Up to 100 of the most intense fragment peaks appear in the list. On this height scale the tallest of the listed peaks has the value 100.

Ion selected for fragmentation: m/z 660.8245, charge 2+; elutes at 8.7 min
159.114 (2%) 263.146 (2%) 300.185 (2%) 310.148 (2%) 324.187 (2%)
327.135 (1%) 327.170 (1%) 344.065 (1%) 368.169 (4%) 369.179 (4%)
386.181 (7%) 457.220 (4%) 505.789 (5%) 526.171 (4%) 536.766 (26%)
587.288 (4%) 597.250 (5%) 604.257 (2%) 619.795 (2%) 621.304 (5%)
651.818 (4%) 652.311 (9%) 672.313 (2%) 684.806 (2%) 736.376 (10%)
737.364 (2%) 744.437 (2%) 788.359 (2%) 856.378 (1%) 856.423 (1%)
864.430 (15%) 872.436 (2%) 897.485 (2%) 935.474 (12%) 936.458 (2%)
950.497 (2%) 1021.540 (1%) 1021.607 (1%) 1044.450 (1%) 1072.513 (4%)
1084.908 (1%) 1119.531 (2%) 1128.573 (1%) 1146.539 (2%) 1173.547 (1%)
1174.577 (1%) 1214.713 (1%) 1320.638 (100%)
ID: FTHAQSGNVGFR (confidence 99%)
Theoretical neutral mass: 1319.6371 Da
Precursor error: -2.0 ppm
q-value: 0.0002
Marked peaks: int. THA = 310.148, b_3-H2O = 368.169, b_3 = 386.181, b_4 = 457.220, y_10++ = 536.766, y_11++ = 587.288, precursor-H2O++ = 651.818, precursor-NH3++ = 652.311, b_6 = 672.313, y_7 = 736.376, y_8 = 864.430, y_9 = 935.474, y_10 = 1072.513, b_11 = 1146.539, precursor = 1320.638

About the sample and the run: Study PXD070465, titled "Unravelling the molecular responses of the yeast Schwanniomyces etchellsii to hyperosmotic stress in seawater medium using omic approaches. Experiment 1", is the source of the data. Experimental condition: organism: Schwanniomyces etchellsii; strain: CECT 11406; material: yeast cells. The proteins had been digested by trypsin. Acquisition was done on TripleTOF 6600+.